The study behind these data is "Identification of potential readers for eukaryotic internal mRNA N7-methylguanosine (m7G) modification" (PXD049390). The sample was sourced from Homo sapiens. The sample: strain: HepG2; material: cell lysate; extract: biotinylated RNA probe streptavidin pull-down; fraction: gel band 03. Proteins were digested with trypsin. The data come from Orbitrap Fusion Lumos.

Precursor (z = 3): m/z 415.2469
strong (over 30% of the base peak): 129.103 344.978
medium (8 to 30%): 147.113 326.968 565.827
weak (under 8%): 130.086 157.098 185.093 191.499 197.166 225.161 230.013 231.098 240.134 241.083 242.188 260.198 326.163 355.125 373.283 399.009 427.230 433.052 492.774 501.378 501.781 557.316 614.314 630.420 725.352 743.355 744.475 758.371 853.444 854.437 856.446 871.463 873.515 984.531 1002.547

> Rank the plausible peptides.
IKEENEKLLK - 99%

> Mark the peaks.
{"129.103": "y(1)-H2O", "565.827": "y(9)++", "147.113": "y(1)", "492.774": "b(8)++", "130.086": "y(1)-NH3", "260.198": "y(2)", "984.531": "b(8)", "1002.547": "y(8)", "557.316": "y(9)-NH3++", "743.355": "b(6)", "501.781": "y(8)++", "744.475": "y(6)", "725.352": "b(6)-H2O", "242.188": "b(2)", "871.463": "b(7)", "854.437": "b(7)-NH3", "501.378": "y(4)", "373.283": "y(3)", "853.444": "b(7)-H2O", "614.314": "b(5)", "630.420": "y(5)", "873.515": "y(7)", "225.161": "b(2)-NH3", "427.230": "b(7)-H2O++"}

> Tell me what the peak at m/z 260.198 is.
Ion y(2) is the peak at m/z 260.198: the last 2 residues (LK), charge 1+.

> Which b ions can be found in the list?
b2, b5, b6, b7 and b8.